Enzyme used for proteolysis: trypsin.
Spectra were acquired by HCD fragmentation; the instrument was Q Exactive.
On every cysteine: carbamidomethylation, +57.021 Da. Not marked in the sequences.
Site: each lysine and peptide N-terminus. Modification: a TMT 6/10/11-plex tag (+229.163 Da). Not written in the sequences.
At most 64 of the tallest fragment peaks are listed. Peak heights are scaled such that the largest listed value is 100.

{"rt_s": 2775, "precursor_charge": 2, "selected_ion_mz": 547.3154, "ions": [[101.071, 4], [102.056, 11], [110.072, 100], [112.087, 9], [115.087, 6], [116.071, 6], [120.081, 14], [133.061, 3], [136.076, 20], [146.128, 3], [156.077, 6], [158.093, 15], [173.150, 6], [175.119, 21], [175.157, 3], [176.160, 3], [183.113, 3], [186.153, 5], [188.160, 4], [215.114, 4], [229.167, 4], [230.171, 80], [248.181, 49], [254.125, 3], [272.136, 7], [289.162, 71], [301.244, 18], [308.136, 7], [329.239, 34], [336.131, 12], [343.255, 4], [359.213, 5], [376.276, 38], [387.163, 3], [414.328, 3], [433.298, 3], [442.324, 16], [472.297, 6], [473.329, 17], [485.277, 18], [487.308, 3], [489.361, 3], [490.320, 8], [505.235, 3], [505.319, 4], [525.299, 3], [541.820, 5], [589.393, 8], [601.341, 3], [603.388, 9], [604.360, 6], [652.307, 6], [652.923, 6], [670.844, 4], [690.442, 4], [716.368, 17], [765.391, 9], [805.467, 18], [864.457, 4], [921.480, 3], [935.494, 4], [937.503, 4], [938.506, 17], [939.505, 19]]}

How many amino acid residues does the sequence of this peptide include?
A total of 8 residues.

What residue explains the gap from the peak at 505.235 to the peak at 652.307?
The match is phenylalanine (F): gap 147.072, residue mass 147.068.

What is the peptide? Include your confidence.
- VIFTDGGR: 99%

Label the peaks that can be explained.
175.119 y1 | 289.162 y3 | 505.235 y5 | 652.307 y6 | 765.391 y7 | 329.239 b1 | 442.324 b2 | 589.393 b3 | 690.442 b4 | 805.467 b5 | 158.093 y1-17 | 215.114 y2-17 | 272.136 y3-17 | 387.163 y4-17 | 301.244 a1 | 414.328 a2 | 112.087 imm(R-17) | 120.081 imm(F) | 230.171 cleaved tag

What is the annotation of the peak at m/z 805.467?
The peak at m/z 805.467 belongs to b5, i.e. the first 5 residues (VIFTD), charge 1+.

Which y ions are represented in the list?
y1, y3, y5, y6 and y7.